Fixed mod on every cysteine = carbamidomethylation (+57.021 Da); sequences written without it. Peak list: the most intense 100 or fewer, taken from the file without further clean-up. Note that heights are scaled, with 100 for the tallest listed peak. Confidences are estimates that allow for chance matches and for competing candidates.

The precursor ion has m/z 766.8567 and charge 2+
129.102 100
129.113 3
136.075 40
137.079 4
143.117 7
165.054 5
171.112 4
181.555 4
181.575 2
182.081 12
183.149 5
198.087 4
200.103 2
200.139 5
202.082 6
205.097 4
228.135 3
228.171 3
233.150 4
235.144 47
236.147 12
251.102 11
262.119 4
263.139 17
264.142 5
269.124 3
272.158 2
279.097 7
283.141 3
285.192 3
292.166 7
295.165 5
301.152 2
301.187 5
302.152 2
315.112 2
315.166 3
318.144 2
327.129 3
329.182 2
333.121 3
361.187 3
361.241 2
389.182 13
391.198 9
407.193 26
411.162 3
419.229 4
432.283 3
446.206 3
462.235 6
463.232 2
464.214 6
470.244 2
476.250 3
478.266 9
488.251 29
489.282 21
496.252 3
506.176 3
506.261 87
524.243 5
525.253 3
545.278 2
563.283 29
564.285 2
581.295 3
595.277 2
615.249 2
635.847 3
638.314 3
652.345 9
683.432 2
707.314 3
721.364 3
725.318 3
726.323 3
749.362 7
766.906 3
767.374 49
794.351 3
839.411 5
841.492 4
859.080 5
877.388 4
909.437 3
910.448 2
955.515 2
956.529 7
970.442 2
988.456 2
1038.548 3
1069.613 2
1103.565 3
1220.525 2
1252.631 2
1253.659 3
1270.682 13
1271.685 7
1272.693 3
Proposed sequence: YVQATCATQGTGLY
Confidence: 99%
Theoretical neutral mass: 1531.6977 Da
Share of listed intensity explained: 26%
Bond coverage: 8 of 13
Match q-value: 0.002
Fragment matches:
  182.081 y1
  295.165 y2
  638.314 y6
  263.139 b2
  391.198 b3
  462.235 b4
  563.283 b5
  794.351 b7
  545.278 b5-H2O
  877.388 b8-H2O
  235.144 a2
  272.158 int. TGL
  283.141 int. QAT-H2O
  301.152 int. QAT
  315.112 int. ATC-H2O
  329.182 int. GTGL
  333.121 int. ATC
  136.075 Y immonium
  137.079 Y immonium iso1
  236.147 a2 iso1
  264.142 b2 iso1
  564.285 b5 iso1

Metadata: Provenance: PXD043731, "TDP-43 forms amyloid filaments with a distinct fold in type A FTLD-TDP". Material from Homo sapiens was analysed. The peptides come from proteins digested with chymotrypsin. The instrument in this experiment was Orbitrap Eclipse; ions were fragmented by HCD.